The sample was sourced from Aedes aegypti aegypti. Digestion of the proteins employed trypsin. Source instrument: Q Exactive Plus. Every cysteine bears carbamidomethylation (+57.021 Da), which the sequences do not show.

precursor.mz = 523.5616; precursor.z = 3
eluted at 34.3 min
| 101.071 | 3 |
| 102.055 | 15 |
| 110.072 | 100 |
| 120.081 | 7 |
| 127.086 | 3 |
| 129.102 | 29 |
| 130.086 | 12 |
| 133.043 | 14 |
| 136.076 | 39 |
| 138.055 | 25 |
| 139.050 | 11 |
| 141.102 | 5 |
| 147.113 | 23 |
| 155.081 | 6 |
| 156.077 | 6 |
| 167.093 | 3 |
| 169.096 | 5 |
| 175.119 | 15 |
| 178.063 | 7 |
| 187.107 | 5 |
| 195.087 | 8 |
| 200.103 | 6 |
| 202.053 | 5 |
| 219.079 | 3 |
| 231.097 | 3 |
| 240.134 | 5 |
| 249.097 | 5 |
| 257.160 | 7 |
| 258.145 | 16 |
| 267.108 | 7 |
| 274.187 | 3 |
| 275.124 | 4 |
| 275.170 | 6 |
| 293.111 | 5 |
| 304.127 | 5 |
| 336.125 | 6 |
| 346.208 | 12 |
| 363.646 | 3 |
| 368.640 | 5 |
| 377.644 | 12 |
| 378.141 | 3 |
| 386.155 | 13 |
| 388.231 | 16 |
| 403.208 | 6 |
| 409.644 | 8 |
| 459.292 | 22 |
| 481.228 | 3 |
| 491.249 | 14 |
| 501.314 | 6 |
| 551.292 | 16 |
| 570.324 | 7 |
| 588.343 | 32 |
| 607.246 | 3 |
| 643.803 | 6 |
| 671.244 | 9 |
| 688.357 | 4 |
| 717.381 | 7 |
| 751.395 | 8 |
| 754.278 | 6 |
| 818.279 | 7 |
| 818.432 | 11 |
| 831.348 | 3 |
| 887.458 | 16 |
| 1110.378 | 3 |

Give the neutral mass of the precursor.
Taking the proton mass 1.00728 off the m/z and then multiplying by 3 gives 1567.663 Da.

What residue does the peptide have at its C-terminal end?
That is lysine (K).

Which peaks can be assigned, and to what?
147.113 -> y1; 275.170 -> y2; 346.208 -> y3; 459.292 -> y4; 751.395 -> y6; 219.079 -> b2; 671.244 -> b6; 336.125 -> b6(2+); 818.279 -> b7; 409.644 -> b7(2+); 1110.378 -> b9; 129.102 -> y1-18; 130.086 -> y1-17; 257.160 -> y2-18; 258.145 -> y2-17; 570.324 -> y5-18; 155.081 -> b2-64; 607.246 -> b6-64; 754.278 -> b7-64; 167.093 -> internal-GH-28; 195.087 -> internal-GH; 200.103 -> internal-AQ; 249.097 -> internal-HE-18; 267.108 -> internal-HE; 293.111 -> internal-YE; 101.071 -> imm. Q; 102.055 -> imm. E; 110.072 -> imm. H; 136.076 -> imm. Y

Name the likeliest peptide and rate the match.
AM[+15.9949]GHEEM[+15.9949]YELAQK
Match probability: 99%

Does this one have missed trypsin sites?
No site was missed.

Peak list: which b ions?
b2, b6, b7 and b9.